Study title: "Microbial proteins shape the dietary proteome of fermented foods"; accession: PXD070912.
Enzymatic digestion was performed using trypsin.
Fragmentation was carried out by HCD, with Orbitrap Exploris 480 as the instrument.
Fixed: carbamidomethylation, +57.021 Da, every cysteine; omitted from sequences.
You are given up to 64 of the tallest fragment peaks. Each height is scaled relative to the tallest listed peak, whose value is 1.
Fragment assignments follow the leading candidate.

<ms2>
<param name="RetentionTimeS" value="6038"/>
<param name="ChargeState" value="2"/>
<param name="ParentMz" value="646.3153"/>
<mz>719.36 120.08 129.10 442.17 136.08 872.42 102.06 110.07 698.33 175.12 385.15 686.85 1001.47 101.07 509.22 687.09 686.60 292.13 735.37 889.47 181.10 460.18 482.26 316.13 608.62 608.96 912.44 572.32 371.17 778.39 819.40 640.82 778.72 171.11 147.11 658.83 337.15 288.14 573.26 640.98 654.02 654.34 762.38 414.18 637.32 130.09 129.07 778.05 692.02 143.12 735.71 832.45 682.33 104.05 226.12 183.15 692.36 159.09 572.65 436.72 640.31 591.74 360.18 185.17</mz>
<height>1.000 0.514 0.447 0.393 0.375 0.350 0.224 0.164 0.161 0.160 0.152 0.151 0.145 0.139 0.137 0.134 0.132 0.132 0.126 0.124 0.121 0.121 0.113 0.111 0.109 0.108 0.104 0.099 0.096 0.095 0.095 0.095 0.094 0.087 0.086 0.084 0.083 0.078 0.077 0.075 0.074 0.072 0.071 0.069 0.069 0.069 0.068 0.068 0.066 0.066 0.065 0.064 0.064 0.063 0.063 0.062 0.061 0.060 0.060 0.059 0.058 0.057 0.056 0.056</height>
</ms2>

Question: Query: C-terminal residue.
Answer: It is lysine (K).

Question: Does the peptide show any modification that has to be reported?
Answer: Yes, the following: cyclisation to pyroglutamate on the N-terminus.

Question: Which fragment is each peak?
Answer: imm. Q at 101.07, imm. M at 104.05, imm. F at 120.08, y1-18 at 129.10, y1-17 at 130.09, y1 at 147.11, a3 at 288.14, int. GFS at 292.13, b3 at 316.13, y6^2+ at 360.18, int. PIC at 371.17, b4-18 at 385.15, b5-18 at 442.17, b5 at 460.18, y4 at 509.22, int. PICMA at 573.26, y6 at 719.36, y7 at 832.45, y8 at 889.47

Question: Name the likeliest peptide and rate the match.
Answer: {"[Gln->pyro-Glu]-QGFSGLPICMAK": "firm"}